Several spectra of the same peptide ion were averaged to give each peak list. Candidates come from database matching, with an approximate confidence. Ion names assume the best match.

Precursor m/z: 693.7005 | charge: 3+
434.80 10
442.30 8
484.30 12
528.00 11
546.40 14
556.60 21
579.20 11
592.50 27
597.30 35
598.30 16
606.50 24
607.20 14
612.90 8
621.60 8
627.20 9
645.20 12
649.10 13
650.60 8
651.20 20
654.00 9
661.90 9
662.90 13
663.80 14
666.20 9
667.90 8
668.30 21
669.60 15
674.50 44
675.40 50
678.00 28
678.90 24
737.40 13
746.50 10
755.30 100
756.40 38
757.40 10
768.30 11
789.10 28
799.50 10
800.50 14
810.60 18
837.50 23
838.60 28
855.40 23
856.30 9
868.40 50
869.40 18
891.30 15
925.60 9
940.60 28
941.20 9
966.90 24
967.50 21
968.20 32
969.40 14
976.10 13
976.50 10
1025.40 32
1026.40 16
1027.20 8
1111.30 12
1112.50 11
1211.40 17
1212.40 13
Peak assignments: y(4) at 484.30; y(5) +I at 597.30; y(6) +A at 668.30; y(7) +S at 755.30; y(8) +I at 868.40; y(8)^2+ at 434.80; y(11)^2+ +IGW at 612.90; y(14)^2+ +GPL at 746.50; y(15)^2+ +K at 810.60; y(17)^2+ +DD at 925.60; y(18)^2+ +T at 976.10; b(7) at 645.20; b(9) +PL at 855.40; b(11) +IG at 1025.40; b(12)^2+ +W at 606.50; b(13)^2+ +I at 662.90; b(7)-H2O at 627.20; y(5)-H2O or y(16)^3+ at 579.20; b(19)^2+ or y(18)-H2O^2+ at 966.90; y(5) iso1 at 598.30; y(7) iso1 at 756.40; b(9) iso1 at 856.30; y(8) iso1 at 869.40; b(11) iso1 at 1026.40
Likeliest peptide: GATDDKGPLIGWISAIEAHK - 99%
PTMs: none; Molecular formula: C93H147N25O29; Protein match: Cys-Gly metallodipeptidase dug1 (dug1, Q9P6I2); Protein's organism: Schizosaccharomyces pombe

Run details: Origin (species): Schizosaccharomyces pombe. The fragments were produced by CID. Fragment tolerance: 0.5 m/z.